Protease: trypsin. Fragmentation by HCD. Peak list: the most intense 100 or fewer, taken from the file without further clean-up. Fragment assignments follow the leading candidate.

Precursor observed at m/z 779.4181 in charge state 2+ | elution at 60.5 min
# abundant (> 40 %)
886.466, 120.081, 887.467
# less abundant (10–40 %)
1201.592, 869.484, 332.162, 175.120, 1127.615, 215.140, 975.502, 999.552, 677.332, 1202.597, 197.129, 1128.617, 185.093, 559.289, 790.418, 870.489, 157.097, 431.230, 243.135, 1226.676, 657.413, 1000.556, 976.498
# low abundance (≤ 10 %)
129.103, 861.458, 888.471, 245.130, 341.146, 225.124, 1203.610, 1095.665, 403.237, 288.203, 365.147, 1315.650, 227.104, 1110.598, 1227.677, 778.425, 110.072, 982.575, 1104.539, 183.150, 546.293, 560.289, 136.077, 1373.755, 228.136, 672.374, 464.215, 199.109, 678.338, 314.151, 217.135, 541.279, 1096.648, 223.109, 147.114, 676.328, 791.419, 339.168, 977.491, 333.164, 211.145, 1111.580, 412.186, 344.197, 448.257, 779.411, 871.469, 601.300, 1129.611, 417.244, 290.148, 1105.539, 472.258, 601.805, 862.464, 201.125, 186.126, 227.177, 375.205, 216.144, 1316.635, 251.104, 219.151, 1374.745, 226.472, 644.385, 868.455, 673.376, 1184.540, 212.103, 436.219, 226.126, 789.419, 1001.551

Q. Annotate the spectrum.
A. 175.120 y1 +R | 290.148 y2 +D | 676.328 y6 | 789.419 y7 +L | 886.466 y8 +P | 999.552 y9 +I | 1127.615 y10 +Q | 1226.676 y11 +V | 1373.755 y12 +F | 185.093 b2 +SP | 332.162 b3 +F | 431.230 b4 +V | 559.289 b5 +Q | 672.374 b6 +I | 601.300 y5-18 | 868.455 y8-18 | 314.151 b3-18 | 541.279 b5-18 | 157.097 a2 | 403.237 a4 | 183.150 int IP-28 | 201.125 int VT | 211.145 int IP | 217.135 int PF-28 | 228.136 int VQ | 245.130 int PF | 344.197 int PFV | 375.205 int FVQ | 472.258 int PFVQ | 120.081 imm. F | 333.164 b3 13C | 560.289 b5 13C | 673.376 b6 13C | 887.467 y8 13C | 888.471 y8 13C2 | 1000.556 y9 13C | 1001.551 y9 13C2 | 1128.617 y10 13C | 1129.611 y10 13C2 | 1227.677 y11 13C

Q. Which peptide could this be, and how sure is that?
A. SPFVQIPLGVTEDR
Posterior probability: 0.99
Probably co-isolated: SYNVLIPDQGIALR/2 at m/z 779.93, with 251.104 b2 | 288.203 y2 | 365.147 b3 | 464.215 b4 | 869.484 y8 | 982.575 y9